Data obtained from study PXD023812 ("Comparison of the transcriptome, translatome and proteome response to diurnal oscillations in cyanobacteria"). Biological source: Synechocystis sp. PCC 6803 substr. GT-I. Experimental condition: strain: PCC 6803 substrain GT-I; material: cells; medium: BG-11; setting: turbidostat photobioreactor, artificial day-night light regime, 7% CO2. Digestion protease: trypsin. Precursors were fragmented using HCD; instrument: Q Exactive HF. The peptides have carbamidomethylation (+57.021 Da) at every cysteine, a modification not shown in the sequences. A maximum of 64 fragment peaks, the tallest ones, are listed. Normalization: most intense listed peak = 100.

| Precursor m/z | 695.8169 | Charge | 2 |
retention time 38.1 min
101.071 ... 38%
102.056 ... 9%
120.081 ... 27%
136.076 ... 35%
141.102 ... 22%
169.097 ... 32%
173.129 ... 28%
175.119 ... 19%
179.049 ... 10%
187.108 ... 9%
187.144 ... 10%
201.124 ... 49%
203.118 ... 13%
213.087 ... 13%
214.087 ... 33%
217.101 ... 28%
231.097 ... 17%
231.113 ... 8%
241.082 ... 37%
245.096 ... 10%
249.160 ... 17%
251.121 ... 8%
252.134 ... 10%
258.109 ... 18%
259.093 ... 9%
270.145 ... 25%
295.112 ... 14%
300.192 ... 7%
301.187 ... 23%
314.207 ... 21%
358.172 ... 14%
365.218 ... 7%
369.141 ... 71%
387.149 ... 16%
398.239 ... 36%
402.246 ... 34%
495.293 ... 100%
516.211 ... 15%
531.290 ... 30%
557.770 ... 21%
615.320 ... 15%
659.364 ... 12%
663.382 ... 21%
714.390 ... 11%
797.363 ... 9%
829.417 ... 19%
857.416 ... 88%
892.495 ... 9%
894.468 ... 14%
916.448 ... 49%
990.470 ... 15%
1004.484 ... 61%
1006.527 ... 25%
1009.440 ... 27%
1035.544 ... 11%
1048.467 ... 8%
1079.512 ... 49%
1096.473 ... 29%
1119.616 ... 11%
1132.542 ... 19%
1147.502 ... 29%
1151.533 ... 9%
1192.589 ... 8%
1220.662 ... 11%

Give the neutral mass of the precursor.
1389.619 Da, found by subtracting 1.00728 from the m/z and multiplying the difference by 2.

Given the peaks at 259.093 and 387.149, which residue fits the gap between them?
The observed gap, 128.056, agrees with the residue mass of glutamine (Q), 128.059.

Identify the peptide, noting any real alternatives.
EEQFYYEGGIR
Est. probability: 99%
Close rivals: none

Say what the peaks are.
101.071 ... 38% [immonium Q]
102.056 ... 9% [a1+]
120.081 ... 27% [immonium F]
136.076 ... 35% [immonium Y]
141.102 ... 22% [?]
169.097 ... 32% [?]
173.129 ... 28% [?]
175.119 ... 19% [y1+]
179.049 ... 10% [?]
187.108 ... 9% [?]
187.144 ... 10% [?]
201.124 ... 49% [?]
203.118 ... 13% [?]
213.087 ... 13% [?]
214.087 ... 33% [?]
217.101 ... 28% [?]
231.097 ... 17% [a2+]
231.113 ... 8% [?]
241.082 ... 37% [b2-H2O+]
245.096 ... 10% [?]
249.160 ... 17% [?]
251.121 ... 8% [?]
252.134 ... 10% [?]
258.109 ... 18% [?]
259.093 ... 9% [b2+]
270.145 ... 25% [?]
295.112 ... 14% [?]
300.192 ... 7% [?]
301.187 ... 23% [?]
314.207 ... 21% [?]
358.172 ... 14% [?]
365.218 ... 7% [?]
369.141 ... 71% [b3-H2O+]
387.149 ... 16% [b3+]
398.239 ... 36% [?]
402.246 ... 34% [y4+]
495.293 ... 100% [?]
516.211 ... 15% [b4-H2O+]
531.290 ... 30% [y5+]
557.770 ... 21% [y9-H2O++]
615.320 ... 15% [?]
659.364 ... 12% [?]
663.382 ... 21% [?]
714.390 ... 11% [?]
797.363 ... 9% [?]
829.417 ... 19% [?]
857.416 ... 88% [y7+]
892.495 ... 9% [?]
894.468 ... 14% [?]
916.448 ... 49% [?]
990.470 ... 15% [?]
1004.484 ... 61% [y8+]
1006.527 ... 25% [?]
1009.440 ... 27% [?]
1035.544 ... 11% [?]
1048.467 ... 8% [?]
1079.512 ... 49% [?]
1096.473 ... 29% [?]
1119.616 ... 11% [?]
1132.542 ... 19% [y9+]
1147.502 ... 29% [?]
1151.533 ... 9% [?]
1192.589 ... 8% [?]
1220.662 ... 11% [?]

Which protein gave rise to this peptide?
DNA gyrase subunit B (gyrB, P77966), residues 218 to 228.

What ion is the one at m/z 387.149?
m/z 387.149 represents b3+, namely the first 3 residues (EEQ), charge 1+.

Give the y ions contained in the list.
y1, y4, y5, y7, y8 and y9.